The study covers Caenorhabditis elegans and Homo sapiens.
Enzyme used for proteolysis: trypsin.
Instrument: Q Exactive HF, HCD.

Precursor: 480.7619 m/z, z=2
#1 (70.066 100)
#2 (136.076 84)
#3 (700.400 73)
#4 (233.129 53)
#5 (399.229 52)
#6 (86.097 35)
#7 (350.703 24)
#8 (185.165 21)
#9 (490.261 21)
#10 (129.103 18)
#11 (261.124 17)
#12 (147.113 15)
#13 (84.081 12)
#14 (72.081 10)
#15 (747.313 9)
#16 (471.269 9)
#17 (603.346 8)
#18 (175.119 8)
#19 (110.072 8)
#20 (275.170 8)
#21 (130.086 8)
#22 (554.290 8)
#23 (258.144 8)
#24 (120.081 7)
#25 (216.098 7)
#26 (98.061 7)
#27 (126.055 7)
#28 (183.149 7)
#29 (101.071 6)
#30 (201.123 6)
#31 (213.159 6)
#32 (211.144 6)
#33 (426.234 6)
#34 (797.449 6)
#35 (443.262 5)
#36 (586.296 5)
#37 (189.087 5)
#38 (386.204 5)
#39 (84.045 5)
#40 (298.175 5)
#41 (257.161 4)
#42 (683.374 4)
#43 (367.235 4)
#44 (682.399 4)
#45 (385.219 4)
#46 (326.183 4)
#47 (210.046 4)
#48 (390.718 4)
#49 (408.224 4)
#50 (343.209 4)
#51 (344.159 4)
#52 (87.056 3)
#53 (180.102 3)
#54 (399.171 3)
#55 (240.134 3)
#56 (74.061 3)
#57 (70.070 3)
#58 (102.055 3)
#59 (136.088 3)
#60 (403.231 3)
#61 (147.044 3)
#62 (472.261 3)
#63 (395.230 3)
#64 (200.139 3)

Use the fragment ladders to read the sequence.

A precursor at m/z 480.7619 with charge 2+ means a neutral mass of 959.509 Da.

y series, read from the C-terminus, starting from water plus a proton (19.018):
y1 147.113: +128.095 = K
y2 275.170: +128.057 = Q
y3 403.231: +128.061 = Q
y4 490.261: +87.030 = S
y5 603.346: +113.085 = L/I
y6 700.400: +97.054 = P
y7 797.449: +97.049 = P
Delta (MH+ - last y): 163.07 = Y

Peptide matched to the spectrum: YPPLSQQK, computed mass 959.508 Da. Caveat: nothing in these steps tells L from I.

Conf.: secure
Fragment matches: imm(P) 70.066 | imm(Y) 136.076 | y6 700.400 | a2 233.129 | y7²⁺ 399.229 | imm(L/I) 86.097 | y6²⁺ 350.703 | y4 490.261 | y1-H2O 129.103 | b2 261.124 | y1 147.113 | imm(K-NH3) 84.081 | y5 603.346 | y2 275.170 | y1-NH3 130.086 | PLSQQ internal 554.290 | y2-NH3 258.144 | SQ internal 216.098 | PL-CO internal 183.149 | imm(Q) 101.071 | LS internal 201.123 | PL internal 211.144 | PLSQ internal 426.234 | y7 797.449 | y3-NH3 386.204 | imm(Q-NH3) 84.045 | PLS internal 298.175 | y2-H2O 257.161 | y6-NH3 683.374 | y3-H2O 385.219 | y7-NH3²⁺ 390.718 | SQQ internal 344.159 | y3 403.231 | PPLS internal 395.230